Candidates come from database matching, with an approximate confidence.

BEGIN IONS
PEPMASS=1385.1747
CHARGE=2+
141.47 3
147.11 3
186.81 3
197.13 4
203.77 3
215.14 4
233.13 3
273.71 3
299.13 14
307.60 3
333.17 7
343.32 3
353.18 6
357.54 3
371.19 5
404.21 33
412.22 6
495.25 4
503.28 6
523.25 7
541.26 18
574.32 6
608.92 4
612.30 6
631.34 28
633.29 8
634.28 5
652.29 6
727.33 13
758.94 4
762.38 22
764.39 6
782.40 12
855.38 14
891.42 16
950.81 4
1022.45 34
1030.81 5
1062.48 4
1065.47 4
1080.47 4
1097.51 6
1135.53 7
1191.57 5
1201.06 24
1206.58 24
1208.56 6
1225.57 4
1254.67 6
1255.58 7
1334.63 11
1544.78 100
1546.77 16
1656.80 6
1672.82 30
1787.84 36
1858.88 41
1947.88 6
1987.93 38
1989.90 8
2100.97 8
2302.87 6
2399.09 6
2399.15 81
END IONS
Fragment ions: y_1 +K = 147.11, y_3 +AD = 333.17, y_4 +A = 404.21, y_5 +V = 503.28, y_6 +A = 574.32, y_7 +G = 631.34, y_8 +M = 762.38, y_9 +E = 891.42, y_10 +M = 1022.45, y_11 +I = 1135.53, y_12 +A = 1206.58, y_13 +Q = 1334.63, y_15 +PL = 1544.78, y_16 +Q = 1672.82, y_17 +D = 1787.84, y_18 +A = 1858.88, y_19 +E = 1987.93, y_23 = 2399.15, b_3 +ELQ = 371.19, b_7 = 782.40, b_10 +EAD = 1097.51, b_11 +Q = 1225.57, y_23-NH3^2 = 1191.57, y_24-NH3^2 = 1255.58, b_3-H2O = 353.18, b_6-NH3 = 652.29, b_7-H2O = 764.39, b_10-NH3 = 1080.47, b_11-NH3 = 1208.56, a_2 = 215.14, PSN internal = 299.13, PSNL internal = 412.22, PSNLE internal = 541.26, PSNLEA internal = 612.30
Peptide call: ELQPSNLEADQPLQAIMEMGAVAADK
Posterior probability: 99%
PTMs: none | Precursor error: -0.4 ppm | Protein match: BAG family molecular chaperone regulator 3 (BAG3, O95817) | Position in protein: 509-534 | Precursor neutral mass: 2768.335 Da | Specificity: one end was not made by the enzyme | Stretches of unproven order: E1-Q3, P4-L7, P12-L13, A24-D25

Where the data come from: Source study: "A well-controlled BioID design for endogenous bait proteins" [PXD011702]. The origin of the sample is Homo sapiens. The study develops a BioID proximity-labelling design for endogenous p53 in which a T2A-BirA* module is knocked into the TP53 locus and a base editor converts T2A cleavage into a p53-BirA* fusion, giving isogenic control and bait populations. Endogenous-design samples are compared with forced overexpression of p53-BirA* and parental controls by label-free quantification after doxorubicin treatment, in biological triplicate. Experimental condition: strain: HCT116; material: cells; treatment: doxorubicin and biotin; dose: doxorubicin 1 µM; biotin 50 µM; time: 24 h; medium: McCoy's 5A with dialyzed FBS; extract: streptavidin enrichment of biotinylated proteins. The sample was digested using trypsin. Spectra were acquired on Q Exactive. Multiply charged fragments may be listed at their singly charged m/z, since the data were charge-deconvoluted.